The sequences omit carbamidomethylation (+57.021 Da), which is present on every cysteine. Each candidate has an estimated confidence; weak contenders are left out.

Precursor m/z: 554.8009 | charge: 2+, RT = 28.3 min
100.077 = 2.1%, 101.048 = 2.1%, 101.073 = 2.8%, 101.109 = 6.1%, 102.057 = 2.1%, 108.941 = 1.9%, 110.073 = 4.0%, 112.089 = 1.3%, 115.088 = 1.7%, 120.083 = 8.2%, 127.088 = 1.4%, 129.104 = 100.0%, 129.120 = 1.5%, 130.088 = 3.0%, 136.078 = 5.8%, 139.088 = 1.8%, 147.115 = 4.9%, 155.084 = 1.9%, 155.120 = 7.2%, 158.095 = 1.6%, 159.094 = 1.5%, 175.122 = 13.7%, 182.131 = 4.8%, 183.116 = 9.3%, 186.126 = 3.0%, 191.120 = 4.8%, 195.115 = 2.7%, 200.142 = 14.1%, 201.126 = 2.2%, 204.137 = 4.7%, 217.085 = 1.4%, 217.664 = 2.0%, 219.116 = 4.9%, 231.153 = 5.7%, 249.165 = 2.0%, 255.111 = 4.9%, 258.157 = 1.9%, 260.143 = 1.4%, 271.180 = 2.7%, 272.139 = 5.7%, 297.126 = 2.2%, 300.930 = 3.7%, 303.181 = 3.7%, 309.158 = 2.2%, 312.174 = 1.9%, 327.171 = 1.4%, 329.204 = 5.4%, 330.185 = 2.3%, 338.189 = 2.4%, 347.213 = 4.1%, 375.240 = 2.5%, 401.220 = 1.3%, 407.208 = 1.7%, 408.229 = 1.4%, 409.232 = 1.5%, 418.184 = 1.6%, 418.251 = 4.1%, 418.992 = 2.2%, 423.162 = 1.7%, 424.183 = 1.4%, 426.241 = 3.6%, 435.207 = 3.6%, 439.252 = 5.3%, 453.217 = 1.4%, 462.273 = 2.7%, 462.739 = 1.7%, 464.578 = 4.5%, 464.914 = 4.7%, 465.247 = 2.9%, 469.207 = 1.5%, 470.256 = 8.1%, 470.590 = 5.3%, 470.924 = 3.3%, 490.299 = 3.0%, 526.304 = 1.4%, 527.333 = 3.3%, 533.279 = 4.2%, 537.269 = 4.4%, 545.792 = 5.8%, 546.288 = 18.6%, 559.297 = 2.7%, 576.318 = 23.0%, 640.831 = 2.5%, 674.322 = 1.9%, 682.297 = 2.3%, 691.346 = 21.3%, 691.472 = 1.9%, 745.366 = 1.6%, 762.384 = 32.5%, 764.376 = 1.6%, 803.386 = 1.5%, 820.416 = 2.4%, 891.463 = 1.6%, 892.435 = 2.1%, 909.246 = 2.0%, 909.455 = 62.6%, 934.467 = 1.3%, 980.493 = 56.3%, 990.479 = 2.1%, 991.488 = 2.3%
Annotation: 175.122 [y1], 375.240 [y3], 462.273 [y4], 576.318 [y5], 691.346 [y6], 762.384 [y7], 909.455 [y8], 980.493 [y9], 200.142 [b2], 347.213 [b3], 418.251 [b4], 533.279 [b5], 934.467 [b9], 158.095 [y1-NH3], 271.180 [y2-NH3], 674.322 [y6-NH3], 892.435 [y8-NH3], 182.131 [b2-H2O], 183.116 [b2-NH3], 329.204 [b3-H2O], 330.185 [b3-NH3], 401.220 [b4-NH3], 803.386 [b8-H2O], 101.109 [a1], 545.792 [p-H2O++], 546.288 [p-NH3++], 191.120 [int(AF-CO)], 201.126 [int(SL)], 219.116 [int(AF)], 112.089 [imm. R-NH3], 120.083 [imm. F]
Suggested sequence: KAFADNSSLR
Reliability: 0.99
PTMs: none
Formula: C47H77N15O16
Calculated mass: 1107.5673 Da
Intensity explained: 53%
Cleavages seen: 8 of 9
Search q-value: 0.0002
Protein match: Fumarate hydratase class II (fumC, A0A2X0QJE4)
Organism: Brochothrix thermosphacta
Order not fixed by the main ion series: S8-L9

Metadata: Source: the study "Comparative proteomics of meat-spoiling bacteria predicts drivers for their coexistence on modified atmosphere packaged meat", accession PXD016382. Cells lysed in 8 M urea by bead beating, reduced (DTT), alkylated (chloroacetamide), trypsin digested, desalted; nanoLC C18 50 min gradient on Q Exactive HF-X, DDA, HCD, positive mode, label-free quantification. The sample: material: bacterial cells; medium: meat simulation medium; time: exponential growth phase. Protease for the digest: trypsin. Acquisition: HCD on Q Exactive HF-X.